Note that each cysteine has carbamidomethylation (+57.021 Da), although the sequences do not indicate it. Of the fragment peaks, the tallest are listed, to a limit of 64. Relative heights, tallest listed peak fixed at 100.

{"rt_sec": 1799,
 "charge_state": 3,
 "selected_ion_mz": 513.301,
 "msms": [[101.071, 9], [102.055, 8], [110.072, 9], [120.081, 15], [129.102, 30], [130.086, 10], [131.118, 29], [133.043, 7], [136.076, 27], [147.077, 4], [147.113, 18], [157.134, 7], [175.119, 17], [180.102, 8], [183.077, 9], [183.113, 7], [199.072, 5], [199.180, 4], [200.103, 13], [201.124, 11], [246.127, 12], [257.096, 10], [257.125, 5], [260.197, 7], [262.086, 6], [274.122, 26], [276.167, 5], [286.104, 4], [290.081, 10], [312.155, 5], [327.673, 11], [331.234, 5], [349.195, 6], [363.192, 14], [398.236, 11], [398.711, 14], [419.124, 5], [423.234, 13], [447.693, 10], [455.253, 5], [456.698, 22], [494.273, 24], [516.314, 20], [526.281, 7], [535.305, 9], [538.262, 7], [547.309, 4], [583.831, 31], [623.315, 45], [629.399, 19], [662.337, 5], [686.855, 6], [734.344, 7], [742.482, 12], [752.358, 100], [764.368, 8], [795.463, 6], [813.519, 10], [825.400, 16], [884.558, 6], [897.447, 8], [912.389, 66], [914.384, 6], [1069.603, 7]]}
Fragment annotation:
y1 +K 147.113
y2 +L 260.197
y3 +A 331.234
y5 +GQ 516.314
y6 +L 629.399
y7 +L 742.482
y8 +A 813.519
y9 +A 884.558
b4 526.281
b5^2 +Q 327.673
b6^2 +A 363.192
b7^2 +A 398.711
b8^2 +L 455.253
y1-H2O 129.102
y1-NH3 130.086
imm(Q) 101.071
imm(H) 110.072
Peptide call: KLM[Oxidation]HQAALLGQALK, probability 99%
Modifications: oxidation on M3
Chemical formula: C68H120N20O18S
Calculated monoisotopic mass: 1536.8810 Da
Explained intensity: 23%
Protein match: Thioredoxin reductase 1, cytoplasmic (Txnrd1, Q9JMH6)
Residues: 182-195
Taxon: Mus musculus
Precursor neutral mass: 1536.881 Da
Order not fixed by the main ion series: K1-H4, G10-Q11

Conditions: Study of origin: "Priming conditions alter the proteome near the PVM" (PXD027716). Organism(s): Mus musculus. Experimental condition: strain: T. gondii ME49 expressing GFP and luciferase; material: bone marrow-derived dendritic cells; treatment: Toxoplasma gondii infection; time: 2 h post-infection. Cleaved with trypsin. Acquisition details: instrument Q Exactive HF, fragmentation HCD.